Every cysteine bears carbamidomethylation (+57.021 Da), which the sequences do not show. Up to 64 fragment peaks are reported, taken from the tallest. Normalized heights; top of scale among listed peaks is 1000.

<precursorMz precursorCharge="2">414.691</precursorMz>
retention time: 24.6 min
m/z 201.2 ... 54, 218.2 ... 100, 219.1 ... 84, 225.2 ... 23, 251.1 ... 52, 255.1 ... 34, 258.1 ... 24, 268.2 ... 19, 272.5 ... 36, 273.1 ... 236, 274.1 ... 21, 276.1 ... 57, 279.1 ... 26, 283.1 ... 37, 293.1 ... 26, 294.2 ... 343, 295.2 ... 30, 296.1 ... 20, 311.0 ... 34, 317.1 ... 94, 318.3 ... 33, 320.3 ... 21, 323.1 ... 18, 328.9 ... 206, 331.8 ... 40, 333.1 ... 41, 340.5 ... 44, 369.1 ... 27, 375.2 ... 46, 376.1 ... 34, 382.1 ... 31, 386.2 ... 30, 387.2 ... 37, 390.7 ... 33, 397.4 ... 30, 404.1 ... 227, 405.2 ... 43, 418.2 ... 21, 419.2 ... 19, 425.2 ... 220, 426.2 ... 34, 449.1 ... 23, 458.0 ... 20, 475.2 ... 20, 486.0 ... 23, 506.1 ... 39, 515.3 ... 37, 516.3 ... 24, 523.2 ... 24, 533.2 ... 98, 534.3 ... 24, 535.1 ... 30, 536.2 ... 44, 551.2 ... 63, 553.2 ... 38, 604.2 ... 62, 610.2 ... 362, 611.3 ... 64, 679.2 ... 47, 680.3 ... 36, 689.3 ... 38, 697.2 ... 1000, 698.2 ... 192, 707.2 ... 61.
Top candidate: MSGQMFK (99%)
Modifications: none; Formula: C35H57N9O10S2; Calculated monoisotopic mass: 827.3670 Da; Explained intensity: 58%; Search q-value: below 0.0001; Source protein: Nitrogen regulatory PII-like protein (nrgB, Q07428); Protein positions: 1-7; Species: Bacillus subtilis; Residues whose order the peaks leave open: F6-K7
Marked peaks:
201.2,b2-18
219.1,b2
258.1,b3-18
276.1,b3
294.2,y2
386.2,b4-18
387.2,b4-17
404.1,b4
405.2,b4+i
425.2,y3
426.2,y3+i
535.1,b5
536.2,y4-17
553.2,y4
610.2,y5
611.3,y5+i
697.2,y6
698.2,y6+i

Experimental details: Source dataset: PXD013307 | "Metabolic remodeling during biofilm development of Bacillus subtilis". Origin (species): Bacillus subtilis subsp. subtilis NCIB 3610 = ATCC 6051 = DSM 10. Recorded for this sample: strain: NCIB 3610; material: pellicle biofilm cells; time: 32 h. Enzyme used for proteolysis: trypsin. Precursors were fragmented using HCD. Expect fragment mass errors of up to 0.5 m/z.